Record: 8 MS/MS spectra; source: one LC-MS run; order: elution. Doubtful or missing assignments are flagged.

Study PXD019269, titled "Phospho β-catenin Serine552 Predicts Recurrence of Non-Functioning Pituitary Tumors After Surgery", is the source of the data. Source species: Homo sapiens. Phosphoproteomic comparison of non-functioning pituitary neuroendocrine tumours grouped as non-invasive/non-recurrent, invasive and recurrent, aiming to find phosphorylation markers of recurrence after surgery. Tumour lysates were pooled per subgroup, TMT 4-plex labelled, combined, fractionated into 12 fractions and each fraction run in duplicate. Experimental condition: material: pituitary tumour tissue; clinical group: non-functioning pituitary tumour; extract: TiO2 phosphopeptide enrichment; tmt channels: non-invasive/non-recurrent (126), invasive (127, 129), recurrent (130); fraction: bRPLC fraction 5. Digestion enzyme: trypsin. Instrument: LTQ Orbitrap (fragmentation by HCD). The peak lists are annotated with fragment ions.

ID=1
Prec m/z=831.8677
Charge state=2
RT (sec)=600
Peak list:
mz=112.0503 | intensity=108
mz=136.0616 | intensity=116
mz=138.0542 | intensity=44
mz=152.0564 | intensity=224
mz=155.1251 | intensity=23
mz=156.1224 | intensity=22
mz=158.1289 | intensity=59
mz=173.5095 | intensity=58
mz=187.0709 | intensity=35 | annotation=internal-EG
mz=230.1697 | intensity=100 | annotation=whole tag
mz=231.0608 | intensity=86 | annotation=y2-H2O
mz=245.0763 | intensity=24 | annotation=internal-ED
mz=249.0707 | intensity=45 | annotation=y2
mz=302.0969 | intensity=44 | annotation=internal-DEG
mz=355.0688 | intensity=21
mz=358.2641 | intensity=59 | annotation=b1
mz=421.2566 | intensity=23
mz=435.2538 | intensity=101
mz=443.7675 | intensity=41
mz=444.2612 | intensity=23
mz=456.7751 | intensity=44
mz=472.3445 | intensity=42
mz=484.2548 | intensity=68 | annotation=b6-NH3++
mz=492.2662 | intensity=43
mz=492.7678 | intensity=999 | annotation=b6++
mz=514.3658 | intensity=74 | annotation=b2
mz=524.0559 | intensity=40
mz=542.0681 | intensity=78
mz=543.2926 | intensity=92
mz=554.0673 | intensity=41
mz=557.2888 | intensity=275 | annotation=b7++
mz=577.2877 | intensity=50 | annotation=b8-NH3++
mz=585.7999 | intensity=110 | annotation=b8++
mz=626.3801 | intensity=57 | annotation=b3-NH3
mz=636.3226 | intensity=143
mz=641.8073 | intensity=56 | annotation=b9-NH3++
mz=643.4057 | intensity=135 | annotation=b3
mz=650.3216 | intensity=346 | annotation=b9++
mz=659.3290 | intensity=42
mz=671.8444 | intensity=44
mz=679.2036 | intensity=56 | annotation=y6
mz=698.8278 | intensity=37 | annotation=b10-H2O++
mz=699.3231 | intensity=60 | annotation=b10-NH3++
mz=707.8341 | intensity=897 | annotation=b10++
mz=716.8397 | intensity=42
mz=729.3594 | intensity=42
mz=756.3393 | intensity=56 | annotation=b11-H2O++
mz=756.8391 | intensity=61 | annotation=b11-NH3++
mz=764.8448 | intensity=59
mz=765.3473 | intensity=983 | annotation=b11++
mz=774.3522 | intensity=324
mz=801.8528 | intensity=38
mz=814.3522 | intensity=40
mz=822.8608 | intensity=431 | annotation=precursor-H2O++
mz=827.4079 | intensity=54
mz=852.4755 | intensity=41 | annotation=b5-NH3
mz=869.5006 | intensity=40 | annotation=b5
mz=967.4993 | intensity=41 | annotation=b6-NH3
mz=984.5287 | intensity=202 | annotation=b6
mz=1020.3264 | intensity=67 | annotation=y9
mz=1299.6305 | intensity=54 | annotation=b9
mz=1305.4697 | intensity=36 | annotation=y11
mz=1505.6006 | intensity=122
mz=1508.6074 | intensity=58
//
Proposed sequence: [TMT6plex]-KREPEDEGEDDD
Assignment confidence: 0.98

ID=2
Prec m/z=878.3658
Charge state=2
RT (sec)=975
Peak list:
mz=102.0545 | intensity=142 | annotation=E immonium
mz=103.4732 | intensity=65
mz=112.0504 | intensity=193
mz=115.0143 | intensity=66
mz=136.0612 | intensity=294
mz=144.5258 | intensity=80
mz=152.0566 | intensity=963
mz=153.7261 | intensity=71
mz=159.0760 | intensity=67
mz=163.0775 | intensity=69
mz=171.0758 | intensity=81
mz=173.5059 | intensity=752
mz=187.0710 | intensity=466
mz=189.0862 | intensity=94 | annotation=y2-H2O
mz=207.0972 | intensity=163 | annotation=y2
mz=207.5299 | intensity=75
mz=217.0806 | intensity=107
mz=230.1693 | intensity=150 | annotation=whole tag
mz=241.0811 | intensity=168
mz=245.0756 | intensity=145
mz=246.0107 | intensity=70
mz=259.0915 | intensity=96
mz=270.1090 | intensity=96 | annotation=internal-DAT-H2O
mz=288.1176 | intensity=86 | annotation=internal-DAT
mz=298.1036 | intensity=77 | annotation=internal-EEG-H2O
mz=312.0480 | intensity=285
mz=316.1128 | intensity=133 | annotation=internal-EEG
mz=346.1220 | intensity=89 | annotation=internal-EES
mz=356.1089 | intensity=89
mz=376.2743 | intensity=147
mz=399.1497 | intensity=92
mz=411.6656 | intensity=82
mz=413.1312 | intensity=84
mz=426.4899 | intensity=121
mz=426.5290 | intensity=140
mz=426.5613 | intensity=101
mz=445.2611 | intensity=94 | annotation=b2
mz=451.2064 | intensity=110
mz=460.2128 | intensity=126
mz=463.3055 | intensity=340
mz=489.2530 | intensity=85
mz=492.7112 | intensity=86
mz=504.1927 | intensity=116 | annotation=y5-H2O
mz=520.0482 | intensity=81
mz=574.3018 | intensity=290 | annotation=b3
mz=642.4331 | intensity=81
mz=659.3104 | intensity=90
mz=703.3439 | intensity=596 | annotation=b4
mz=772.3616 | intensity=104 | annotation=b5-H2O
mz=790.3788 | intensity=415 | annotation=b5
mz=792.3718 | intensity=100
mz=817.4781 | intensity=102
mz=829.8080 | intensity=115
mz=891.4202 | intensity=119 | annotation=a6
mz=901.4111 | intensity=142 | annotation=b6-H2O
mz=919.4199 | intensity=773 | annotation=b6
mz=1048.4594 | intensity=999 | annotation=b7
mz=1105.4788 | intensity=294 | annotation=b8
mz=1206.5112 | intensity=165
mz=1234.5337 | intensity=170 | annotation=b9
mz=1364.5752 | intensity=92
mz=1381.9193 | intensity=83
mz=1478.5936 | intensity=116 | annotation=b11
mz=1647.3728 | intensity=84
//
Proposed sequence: [TMT6plex]-SQEESEEGEEDATS
Assignment confidence: 0.99

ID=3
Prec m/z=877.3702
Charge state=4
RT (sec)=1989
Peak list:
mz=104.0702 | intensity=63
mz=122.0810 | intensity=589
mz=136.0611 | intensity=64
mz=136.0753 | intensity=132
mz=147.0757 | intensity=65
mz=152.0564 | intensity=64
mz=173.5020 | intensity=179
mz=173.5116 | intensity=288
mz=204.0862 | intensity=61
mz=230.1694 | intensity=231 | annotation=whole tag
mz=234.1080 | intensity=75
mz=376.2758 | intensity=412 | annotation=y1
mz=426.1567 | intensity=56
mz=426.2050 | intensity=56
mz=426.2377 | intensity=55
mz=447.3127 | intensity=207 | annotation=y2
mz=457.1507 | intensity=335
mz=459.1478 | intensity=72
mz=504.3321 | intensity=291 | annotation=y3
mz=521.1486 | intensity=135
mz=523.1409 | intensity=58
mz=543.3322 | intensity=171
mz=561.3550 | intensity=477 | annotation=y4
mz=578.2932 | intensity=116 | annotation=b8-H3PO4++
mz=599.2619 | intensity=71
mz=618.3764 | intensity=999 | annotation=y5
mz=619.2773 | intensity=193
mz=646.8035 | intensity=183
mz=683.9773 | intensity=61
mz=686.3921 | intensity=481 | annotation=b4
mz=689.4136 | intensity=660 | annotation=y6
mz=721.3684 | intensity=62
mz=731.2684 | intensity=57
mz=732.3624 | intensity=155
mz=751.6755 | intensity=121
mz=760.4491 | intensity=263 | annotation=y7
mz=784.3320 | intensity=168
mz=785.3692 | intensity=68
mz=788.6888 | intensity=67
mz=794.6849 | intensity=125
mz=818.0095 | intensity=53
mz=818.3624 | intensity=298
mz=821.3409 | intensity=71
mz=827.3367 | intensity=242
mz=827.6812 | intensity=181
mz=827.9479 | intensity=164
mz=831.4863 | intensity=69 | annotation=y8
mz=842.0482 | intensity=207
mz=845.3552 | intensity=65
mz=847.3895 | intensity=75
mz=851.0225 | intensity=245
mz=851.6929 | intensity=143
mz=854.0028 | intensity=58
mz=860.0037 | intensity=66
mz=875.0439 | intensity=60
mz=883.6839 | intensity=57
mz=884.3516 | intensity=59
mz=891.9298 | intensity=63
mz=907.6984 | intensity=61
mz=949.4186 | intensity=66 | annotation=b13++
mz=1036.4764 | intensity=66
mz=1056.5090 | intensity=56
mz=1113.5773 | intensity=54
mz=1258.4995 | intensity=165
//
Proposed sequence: [TMT6plex]-LVEDERS[Phospho]DREETES[Phospho]S[Phospho]EGEEAAAGGGAK[TMT6plex]
Assignment confidence: 0.65
Competing matches: [TMT6plex]-LVEDERS[Phospho]DREET[Phospho]ES[Phospho]SEGEEAAAGGGAK[TMT6plex] (0.05); [TMT6plex]-LVEDERS[Phospho]DREET[Phospho]ESS[Phospho]EGEEAAAGGGAK[TMT6plex] (0.05)
Same sequence; the site is what is uncertain.

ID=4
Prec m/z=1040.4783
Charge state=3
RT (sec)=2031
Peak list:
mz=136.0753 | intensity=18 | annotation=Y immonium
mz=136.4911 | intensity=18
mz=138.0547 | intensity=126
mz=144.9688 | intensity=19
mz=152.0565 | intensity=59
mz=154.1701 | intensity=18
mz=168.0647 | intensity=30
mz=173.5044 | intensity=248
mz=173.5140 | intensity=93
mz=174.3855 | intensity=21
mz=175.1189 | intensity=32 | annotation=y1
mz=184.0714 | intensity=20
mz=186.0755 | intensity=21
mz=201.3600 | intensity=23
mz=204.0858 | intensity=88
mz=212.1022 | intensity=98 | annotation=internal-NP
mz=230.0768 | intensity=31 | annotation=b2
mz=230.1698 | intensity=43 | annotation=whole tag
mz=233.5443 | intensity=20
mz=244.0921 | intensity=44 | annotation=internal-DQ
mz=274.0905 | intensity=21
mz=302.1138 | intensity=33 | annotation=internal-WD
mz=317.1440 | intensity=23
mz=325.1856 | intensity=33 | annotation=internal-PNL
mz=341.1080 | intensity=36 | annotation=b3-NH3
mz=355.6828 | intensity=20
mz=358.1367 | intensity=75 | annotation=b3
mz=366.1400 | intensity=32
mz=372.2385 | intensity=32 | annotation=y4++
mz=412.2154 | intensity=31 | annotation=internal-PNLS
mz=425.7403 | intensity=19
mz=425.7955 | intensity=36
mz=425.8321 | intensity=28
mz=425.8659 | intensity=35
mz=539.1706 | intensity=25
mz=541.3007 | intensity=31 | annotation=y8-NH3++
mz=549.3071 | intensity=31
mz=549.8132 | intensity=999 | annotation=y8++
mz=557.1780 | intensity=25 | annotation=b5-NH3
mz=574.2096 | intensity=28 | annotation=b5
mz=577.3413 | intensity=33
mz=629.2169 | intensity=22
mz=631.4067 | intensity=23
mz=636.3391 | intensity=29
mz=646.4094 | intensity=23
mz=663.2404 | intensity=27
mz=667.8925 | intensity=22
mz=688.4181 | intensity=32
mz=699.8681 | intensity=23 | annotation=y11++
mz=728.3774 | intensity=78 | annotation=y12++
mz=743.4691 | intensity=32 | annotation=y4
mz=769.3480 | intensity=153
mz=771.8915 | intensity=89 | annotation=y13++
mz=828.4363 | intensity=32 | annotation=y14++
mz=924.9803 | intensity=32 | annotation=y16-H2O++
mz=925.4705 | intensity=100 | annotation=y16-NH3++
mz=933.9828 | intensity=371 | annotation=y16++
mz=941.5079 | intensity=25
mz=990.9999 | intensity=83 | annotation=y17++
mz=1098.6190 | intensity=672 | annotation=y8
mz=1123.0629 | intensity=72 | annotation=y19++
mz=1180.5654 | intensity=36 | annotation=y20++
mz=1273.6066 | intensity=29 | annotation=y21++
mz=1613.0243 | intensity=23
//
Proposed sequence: NDQDTWDYTNPNLSGQGDPGSNPNK[TMT6plex]R
Assignment confidence: 0.99

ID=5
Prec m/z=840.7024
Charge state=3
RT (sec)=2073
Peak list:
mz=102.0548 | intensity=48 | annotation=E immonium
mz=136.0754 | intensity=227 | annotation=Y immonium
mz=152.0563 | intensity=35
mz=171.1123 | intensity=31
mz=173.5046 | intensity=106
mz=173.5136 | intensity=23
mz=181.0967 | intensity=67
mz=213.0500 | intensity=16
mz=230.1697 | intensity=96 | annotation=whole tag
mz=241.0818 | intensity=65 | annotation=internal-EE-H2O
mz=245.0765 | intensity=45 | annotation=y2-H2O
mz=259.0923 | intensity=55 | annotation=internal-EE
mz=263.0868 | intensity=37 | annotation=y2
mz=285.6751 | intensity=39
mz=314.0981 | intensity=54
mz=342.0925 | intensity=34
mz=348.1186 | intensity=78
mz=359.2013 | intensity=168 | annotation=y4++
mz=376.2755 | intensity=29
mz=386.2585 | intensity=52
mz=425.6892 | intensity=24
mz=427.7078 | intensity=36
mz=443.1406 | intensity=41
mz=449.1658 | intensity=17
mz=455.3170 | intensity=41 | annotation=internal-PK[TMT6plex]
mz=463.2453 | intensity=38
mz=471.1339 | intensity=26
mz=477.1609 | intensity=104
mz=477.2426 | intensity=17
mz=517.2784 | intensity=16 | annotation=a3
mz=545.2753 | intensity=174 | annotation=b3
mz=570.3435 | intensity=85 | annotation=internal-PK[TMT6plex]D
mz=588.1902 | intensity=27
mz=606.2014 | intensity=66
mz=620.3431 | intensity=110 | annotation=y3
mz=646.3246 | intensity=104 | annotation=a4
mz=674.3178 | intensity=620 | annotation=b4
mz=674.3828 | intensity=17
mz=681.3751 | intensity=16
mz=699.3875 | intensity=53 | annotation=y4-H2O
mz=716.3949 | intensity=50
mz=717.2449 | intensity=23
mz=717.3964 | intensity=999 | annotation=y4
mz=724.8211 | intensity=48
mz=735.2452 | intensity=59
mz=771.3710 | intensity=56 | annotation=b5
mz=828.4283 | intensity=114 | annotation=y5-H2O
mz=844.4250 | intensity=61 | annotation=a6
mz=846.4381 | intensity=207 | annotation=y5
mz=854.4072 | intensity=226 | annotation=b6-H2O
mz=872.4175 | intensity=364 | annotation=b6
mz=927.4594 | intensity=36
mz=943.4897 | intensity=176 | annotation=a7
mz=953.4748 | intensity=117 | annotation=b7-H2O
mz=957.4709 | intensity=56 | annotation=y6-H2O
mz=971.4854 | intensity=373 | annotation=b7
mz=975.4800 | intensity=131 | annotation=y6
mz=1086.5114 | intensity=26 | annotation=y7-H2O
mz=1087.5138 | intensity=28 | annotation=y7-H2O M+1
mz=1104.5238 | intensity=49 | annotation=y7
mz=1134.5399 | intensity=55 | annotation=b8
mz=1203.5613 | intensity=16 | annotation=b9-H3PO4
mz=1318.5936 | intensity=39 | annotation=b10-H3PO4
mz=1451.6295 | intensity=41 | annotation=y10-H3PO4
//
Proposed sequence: [TMT6plex]-EGEEPTVYS[Phospho]DEEEPK[TMT6plex]DE
Assignment confidence: 0.99

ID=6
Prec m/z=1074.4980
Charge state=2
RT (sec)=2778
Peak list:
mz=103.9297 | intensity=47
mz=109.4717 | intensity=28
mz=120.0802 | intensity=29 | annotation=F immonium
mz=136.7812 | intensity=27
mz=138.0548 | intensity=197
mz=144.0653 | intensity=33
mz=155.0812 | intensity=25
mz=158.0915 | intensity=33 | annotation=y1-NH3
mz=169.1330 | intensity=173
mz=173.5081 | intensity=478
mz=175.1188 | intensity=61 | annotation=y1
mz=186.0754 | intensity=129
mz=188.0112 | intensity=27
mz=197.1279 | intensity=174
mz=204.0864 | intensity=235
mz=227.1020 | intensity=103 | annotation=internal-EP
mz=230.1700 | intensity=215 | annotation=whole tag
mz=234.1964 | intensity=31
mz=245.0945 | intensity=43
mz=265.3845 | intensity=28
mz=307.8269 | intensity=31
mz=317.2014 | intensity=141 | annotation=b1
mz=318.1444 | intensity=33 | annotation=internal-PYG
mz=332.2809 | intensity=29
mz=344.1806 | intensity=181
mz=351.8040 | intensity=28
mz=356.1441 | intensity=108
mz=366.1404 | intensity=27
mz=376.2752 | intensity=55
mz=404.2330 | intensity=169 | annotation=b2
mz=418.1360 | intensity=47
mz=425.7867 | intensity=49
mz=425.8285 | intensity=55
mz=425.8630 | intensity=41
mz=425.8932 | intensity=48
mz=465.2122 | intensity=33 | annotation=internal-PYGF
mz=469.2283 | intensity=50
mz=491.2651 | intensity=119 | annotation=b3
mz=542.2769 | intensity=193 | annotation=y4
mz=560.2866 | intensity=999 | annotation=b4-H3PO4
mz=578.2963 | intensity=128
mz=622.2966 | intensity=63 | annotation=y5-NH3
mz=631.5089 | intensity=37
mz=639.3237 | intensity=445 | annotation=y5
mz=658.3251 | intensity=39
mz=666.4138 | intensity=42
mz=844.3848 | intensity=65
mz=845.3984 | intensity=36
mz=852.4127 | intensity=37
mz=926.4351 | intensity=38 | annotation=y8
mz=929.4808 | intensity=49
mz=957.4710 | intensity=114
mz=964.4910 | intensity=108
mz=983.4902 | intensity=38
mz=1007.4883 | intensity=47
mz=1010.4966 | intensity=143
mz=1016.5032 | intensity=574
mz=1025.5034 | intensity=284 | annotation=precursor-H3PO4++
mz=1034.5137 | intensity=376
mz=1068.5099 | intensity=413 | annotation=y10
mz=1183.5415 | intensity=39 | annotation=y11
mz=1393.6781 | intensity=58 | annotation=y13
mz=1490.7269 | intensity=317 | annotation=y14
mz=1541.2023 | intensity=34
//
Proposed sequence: [TMT6plex]-SSSS[Phospho]PPIDAASAEPYGFR
Assignment confidence: 0.99

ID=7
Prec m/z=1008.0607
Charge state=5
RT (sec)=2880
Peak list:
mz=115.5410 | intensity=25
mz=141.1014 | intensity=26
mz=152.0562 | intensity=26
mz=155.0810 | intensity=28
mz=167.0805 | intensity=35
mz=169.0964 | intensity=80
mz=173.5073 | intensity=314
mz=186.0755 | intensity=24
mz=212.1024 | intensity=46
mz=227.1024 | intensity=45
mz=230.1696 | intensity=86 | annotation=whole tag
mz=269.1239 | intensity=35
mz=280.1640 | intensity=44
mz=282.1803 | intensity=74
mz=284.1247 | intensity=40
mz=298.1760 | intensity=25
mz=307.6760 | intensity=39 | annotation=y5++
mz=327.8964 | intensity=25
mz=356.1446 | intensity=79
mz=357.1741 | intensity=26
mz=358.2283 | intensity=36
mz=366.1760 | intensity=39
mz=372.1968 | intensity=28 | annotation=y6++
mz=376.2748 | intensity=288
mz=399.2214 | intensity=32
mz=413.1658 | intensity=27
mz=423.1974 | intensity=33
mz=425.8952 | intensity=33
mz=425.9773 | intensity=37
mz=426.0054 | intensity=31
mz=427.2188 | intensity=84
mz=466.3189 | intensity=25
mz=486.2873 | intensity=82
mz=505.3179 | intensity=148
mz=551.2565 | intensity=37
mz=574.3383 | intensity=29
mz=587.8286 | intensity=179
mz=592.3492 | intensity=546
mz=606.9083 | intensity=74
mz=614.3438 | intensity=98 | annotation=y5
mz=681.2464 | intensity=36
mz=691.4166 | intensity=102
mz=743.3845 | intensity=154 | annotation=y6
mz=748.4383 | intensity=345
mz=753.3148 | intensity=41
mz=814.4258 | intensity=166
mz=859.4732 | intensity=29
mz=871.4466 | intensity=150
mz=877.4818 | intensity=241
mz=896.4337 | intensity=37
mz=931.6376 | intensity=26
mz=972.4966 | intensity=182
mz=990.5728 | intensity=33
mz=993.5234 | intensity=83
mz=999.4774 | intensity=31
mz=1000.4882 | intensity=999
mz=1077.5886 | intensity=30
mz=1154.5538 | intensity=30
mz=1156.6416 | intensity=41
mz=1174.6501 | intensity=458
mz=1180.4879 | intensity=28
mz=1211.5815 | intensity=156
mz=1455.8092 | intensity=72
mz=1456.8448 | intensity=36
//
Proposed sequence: [TMT6plex]-VRK[TMT6plex]QVNYNDAAQEDQDNQSEYSVGSEEEDEDFDERPEGR selected as M+1
Assignment confidence: 0.55

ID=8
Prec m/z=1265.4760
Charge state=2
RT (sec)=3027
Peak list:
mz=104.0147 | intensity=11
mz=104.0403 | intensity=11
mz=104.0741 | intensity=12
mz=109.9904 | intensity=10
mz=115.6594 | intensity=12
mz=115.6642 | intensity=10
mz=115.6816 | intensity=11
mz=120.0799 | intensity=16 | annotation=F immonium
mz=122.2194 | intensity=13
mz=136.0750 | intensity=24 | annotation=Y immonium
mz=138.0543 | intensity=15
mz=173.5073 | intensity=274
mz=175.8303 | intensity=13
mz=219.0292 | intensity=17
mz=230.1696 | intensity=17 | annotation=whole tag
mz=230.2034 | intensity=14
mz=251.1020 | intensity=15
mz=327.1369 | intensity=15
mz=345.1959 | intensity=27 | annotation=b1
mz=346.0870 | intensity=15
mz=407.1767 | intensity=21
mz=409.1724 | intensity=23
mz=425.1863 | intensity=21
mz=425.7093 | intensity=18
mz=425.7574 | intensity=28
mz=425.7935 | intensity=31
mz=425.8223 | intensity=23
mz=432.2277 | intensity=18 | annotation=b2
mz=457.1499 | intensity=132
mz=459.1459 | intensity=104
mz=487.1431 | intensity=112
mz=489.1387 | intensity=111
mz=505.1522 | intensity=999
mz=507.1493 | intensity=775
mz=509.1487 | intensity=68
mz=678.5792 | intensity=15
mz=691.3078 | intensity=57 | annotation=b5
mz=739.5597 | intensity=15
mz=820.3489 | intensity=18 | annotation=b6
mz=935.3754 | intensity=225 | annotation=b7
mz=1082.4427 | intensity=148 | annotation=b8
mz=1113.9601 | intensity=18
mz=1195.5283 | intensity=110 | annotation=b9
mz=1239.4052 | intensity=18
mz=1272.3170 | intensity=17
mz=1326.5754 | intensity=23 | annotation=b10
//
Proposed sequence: [TMT6plex]-DSGSDEDFLMEDDDDSDYGSS
Assignment confidence: 0.90